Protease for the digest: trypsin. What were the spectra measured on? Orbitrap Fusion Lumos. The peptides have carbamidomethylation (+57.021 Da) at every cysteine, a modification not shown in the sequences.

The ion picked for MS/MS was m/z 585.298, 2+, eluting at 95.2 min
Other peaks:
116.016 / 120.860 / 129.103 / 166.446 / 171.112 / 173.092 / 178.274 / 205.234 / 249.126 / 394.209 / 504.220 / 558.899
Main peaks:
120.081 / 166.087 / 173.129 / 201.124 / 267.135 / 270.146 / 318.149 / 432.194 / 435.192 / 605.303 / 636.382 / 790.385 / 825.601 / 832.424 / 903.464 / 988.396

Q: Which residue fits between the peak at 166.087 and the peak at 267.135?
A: Here the gap is 101.048, a match for threonine (T) with its residue mass of 101.048.

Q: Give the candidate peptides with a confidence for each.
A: LSSIM[+15.9949]GLNATF - 0.99

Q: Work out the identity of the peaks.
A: y_1 166.087, imm F 120.081, y_2 267.135, b_2 201.124, b_8 832.424, b_9 903.464, internal-IM[+15.9949]G 318.149, internal-M[+15.9949]GLN 432.194, b_3-H2O 270.146, a_2 173.129, y_4-NH3 435.192, b_6 605.303, internal-AT 173.092, y_2-H2O 249.126, internal-GL 171.112

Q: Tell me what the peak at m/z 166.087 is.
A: The annotation at m/z 166.087 is y_1, which stands for the last residue (F), charge 1+.